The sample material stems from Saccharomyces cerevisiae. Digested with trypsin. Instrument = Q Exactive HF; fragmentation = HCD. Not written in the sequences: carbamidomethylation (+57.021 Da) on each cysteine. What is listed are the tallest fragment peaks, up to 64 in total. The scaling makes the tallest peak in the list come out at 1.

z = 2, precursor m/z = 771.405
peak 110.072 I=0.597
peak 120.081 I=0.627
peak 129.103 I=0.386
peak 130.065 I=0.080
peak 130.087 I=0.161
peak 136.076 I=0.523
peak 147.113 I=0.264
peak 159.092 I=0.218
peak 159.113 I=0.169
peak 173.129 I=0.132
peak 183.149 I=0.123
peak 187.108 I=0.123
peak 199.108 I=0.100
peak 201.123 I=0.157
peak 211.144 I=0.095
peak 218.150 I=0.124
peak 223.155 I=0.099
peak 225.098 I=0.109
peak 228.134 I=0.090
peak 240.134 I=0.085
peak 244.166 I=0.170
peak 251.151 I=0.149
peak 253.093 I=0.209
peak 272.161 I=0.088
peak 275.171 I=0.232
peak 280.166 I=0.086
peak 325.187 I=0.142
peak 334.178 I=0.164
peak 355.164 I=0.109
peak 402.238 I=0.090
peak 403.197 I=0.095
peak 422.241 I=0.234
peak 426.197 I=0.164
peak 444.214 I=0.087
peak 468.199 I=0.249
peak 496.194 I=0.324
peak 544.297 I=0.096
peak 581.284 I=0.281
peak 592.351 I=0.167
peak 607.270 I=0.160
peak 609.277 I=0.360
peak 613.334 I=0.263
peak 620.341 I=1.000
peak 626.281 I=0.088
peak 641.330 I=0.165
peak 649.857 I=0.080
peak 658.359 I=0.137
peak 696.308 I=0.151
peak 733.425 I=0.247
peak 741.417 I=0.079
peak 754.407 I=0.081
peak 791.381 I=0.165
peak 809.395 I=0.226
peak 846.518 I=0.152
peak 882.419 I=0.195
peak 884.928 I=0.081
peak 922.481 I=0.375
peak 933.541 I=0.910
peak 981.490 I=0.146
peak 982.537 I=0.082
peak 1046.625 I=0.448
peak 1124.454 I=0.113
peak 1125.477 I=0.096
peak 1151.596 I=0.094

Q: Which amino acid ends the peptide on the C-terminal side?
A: K (lysine).

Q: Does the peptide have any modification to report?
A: No modification to report.

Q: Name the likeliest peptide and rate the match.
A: GWDHLSLLPTFGAK [very likely, 90%]

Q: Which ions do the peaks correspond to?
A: 147.11 = y1 | 218.15 = y2 | 275.17 = y3 | 422.24 = y4 | 620.34 = y6 | 733.43 = y7 | 933.54 = y9 | 1046.63 = y10 | 592.35 = y11++ | 649.86 = y12++ | 496.19 = b4 | 609.28 = b5 | 696.31 = b6 | 809.40 = b7 | 922.48 = b8 | 129.10 = y1-H2O | 130.09 = y1-NH3 | 201.12 = y2-NH3 | 791.38 = b7-H2O | 468.20 = a4 | 581.28 = a5 | 183.15 = int(LP-CO) | 199.11 = int(PT) | 211.14 = int(LP) | 223.16 = int(HL-CO) | 225.10 = int(DH-CO) | 251.15 = int(HL) | 253.09 = int(DH) | 403.20 = int(PTFG) | 110.07 = imm(H) | 120.08 = imm(F) | 159.09 = imm(W)

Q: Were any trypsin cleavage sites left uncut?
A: Zero.

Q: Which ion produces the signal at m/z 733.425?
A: m/z 733.425 is identified as y7, representing the last 7 residues (LPTFGAK), charge 1+.

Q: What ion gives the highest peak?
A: At m/z 620.341 the ion is y6, which denotes the last 6 residues (PTFGAK), charge 1+.

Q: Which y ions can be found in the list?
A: y1, y2, y3, y4, y6, y7, y9, y10, y11 and y12.